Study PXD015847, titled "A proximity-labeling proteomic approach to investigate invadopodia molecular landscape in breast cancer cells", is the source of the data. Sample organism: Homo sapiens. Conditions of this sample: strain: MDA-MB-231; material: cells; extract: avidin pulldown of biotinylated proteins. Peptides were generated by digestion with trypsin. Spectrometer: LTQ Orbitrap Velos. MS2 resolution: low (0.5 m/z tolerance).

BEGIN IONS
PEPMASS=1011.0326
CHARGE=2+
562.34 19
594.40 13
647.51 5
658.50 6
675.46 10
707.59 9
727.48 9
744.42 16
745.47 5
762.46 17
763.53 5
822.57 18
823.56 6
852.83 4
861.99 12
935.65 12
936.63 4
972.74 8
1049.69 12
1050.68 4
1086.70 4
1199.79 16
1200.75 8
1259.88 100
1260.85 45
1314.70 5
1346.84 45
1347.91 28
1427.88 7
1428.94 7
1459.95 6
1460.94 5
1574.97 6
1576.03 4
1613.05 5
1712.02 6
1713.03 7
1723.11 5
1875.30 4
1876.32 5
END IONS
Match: [+57.0215]-LEFDLSPLNLDIGQVYK (confidence 45%); LE[+57.0215]FDLSPLNLDIGQVYK (confidence 20%); LEFD[+57.0215]LSPLNLDIGQVYK (confidence 5%)
The fragments leave the site open.
Measured neutral mass: 2020.051 Da
Marked peaks for the leading candidate: b4 562.34, y5 594.40, a5 647.51, b5 675.46, y6 707.59, b6-H2O 744.42, b6 762.46, b6 iso1 763.53, y7 822.57, y7 iso1 823.56, y8 935.65, y8 iso1 936.63, b8 972.74, y9 1049.69, y9 iso1 1050.68, b9 1086.70, b10 1199.79, b10 iso1 1200.75, y11 1259.88, y11 iso1 1260.85, b11 1314.70, y12 1346.84, y12 iso1 1347.91, b12 1427.88, b12 iso1 1428.94, y13 1459.95, y13 iso1 1460.94, y14 1574.97, y14 iso1 1576.03, b14 1613.05, b15 1712.02, b15 iso1 1713.03